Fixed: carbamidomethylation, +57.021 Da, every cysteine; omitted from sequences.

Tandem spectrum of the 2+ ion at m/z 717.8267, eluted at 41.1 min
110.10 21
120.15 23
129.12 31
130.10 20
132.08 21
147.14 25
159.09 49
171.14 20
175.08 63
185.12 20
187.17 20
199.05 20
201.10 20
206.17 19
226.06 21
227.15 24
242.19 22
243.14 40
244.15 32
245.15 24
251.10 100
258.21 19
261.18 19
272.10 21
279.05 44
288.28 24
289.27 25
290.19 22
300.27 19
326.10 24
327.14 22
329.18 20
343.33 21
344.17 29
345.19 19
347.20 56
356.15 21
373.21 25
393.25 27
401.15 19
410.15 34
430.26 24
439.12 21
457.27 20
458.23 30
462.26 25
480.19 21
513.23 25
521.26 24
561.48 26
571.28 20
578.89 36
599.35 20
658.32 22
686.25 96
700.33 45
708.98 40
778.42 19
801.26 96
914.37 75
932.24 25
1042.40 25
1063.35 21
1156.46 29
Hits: {"MFNQLDSHDTAR": "99%"}
Modified residues: none | Chemical formula: C59H91N19O21S | Backbone bonds with an ion: 9 of 11 | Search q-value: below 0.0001 | Observed mass: 1433.639 Da | Order not fixed by the main ion series: M1-F2, T10-A11
Interpreted peaks: 110.10 -> immonium H | 120.15 -> immonium F | 175.08 -> y1 | 251.10 -> a2 | 279.05 -> b2 | 329.18 -> y3-H2O | 347.20 -> y3 | 393.25 -> b3 | 401.15 -> y7 2+ | 462.26 -> y4 | 521.26 -> b4 | 578.89 -> y10 2+ | 599.35 -> y5 | 686.25 -> y6 | 708.98 -> p-H2O 2+ | 801.26 -> y7 | 914.37 -> y8 | 1042.40 -> y9 | 1156.46 -> y10

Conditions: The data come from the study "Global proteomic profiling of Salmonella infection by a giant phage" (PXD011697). Material from Salmonella phage SPN3US was analysed. Sample details: material: cells; medium: M9CA medium with glucose. For digestion, trypsin was used. These spectra were measured on Orbitrap Fusion Lumos. Fragment tolerance: 0.5 m/z.